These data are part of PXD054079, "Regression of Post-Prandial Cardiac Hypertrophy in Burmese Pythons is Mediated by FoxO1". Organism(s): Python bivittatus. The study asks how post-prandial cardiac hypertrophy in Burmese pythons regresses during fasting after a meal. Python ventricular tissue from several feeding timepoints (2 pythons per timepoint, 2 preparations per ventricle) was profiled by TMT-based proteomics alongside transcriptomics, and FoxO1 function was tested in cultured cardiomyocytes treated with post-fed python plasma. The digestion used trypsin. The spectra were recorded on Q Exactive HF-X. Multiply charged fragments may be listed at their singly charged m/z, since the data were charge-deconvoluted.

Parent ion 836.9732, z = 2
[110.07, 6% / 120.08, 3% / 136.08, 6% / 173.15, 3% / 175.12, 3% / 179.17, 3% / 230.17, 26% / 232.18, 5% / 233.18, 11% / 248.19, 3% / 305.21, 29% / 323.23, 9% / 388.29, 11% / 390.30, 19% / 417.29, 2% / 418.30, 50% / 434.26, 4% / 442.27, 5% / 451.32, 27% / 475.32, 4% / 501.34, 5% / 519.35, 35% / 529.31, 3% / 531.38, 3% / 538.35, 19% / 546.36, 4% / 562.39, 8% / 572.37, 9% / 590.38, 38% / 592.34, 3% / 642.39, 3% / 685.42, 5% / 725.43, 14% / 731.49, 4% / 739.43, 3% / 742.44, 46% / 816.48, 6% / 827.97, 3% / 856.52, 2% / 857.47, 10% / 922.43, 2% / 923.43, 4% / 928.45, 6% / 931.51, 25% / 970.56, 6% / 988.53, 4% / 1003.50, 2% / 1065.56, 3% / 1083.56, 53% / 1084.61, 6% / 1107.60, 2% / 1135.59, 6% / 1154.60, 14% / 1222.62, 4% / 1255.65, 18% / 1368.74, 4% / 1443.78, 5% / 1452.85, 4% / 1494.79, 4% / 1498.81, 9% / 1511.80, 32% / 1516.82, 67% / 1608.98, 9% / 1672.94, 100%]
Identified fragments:
ion	m/z
imm. F	120.08
intact tag	305.21
a1	390.30
b1	418.30
y1	451.32
b2-H2O	501.34
b2	519.35
y2	538.35
a3	562.39
b3-H2O	572.37
b3	590.38
y3	685.42
y4	742.44
b5	816.48
p-H2O++	827.97
y5	857.47
b6	931.51
b7	988.53
y7-H2O	1065.56
y7	1083.56
a8	1107.60
b8	1135.59
y8	1154.60
b9	1222.62
y9	1255.65
p	1672.94
Putative peptide: (tmtpro)-LTAPEDGFSK(tmtpro)
Confidence: high
Modifications: a TMTpro tag on the N-terminus and a TMTpro tag on K10; Precursor error: -0.6 ppm; Intensity explained: 64%; Cleavages seen: 8 of 9; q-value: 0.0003; Organism: Python bivittatus; Neutral mass: 1671.932 Da